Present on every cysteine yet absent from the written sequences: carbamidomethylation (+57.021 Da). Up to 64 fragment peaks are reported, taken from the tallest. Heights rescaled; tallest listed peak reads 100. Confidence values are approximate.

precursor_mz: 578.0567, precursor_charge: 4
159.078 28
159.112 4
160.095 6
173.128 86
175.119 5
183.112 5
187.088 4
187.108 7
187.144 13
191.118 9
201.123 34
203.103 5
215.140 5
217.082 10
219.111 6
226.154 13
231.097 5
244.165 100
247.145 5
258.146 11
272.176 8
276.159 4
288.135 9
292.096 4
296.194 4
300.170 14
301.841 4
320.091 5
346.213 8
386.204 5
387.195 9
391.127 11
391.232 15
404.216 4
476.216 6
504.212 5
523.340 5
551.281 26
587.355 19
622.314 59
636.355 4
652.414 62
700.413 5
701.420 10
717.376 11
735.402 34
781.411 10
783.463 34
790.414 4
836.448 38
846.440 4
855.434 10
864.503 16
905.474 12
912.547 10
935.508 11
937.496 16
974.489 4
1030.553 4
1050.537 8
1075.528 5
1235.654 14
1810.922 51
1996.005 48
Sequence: ISIWTETDKGKDVTIAFQEK - 99%
Calculated mass: 2308.1951 Da
Mass error: +1.1 ppm
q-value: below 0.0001
Protein match: J domain-containing protein (SMACR_07415, A0A8S8ZLT3)
Taxon: Sordaria macrospora
Matched peaks:
159.078 28 = n/a
159.112 4 = n/a
160.095 6 = n/a
173.128 86 = a2
175.119 5 = n/a
183.112 5 = b2-18
187.088 4 = n/a
187.108 7 = n/a
187.144 13 = TI-28 internal
191.118 9 = AF-28 internal
201.123 34 = b2
203.103 5 = TE-28 internal
215.140 5 = TI internal
217.082 10 = TD internal
219.111 6 = AF internal
226.154 13 = n/a
231.097 5 = TE internal
244.165 100 = n/a
247.145 5 = n/a
258.146 11 = y2-18
272.176 8 = IW-28 internal
276.159 4 = y2
288.135 9 = WT internal
292.096 4 = n/a
296.194 4 = b3-18
300.170 14 = IW internal
301.841 4 = n/a
320.091 5 = n/a
346.213 8 = n/a
386.204 5 = y3-18
387.195 9 = y3-17
391.127 11 = n/a
391.232 15 = n/a
404.216 4 = y3
476.216 6 = AFQE internal
504.212 5 = n/a
523.340 5 = n/a
551.281 26 = y4
587.355 19 = n/a
622.314 59 = y5
636.355 4 = n/a
652.414 62 = n/a
700.413 5 = n/a
701.420 10 = n/a
717.376 11 = n/a
735.402 34 = y6
781.411 10 = y14-18^2
783.463 34 = n/a
790.414 4 = y14^2
836.448 38 = y7
846.440 4 = y15-17^2
855.434 10 = n/a
864.503 16 = n/a
905.474 12 = y16^2
912.547 10 = n/a
935.508 11 = y8
937.496 16 = n/a
974.489 4 = n/a
1030.553 4 = n/a
1050.537 8 = y9
1075.528 5 = n/a
1235.654 14 = y11
1810.922 51 = n/a
1996.005 48 = y17
Looks chimeric with: GDM(ox)ALPVPALR/2 at m/z 578.31, with y1 175.119, b3 320.091, b4 391.127, b5 504.212, y6 652.414

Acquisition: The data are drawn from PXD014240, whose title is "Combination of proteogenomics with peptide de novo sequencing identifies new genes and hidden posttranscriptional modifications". In terms of species, the sample is from Sordaria macrospora. Cleaved with trypsin.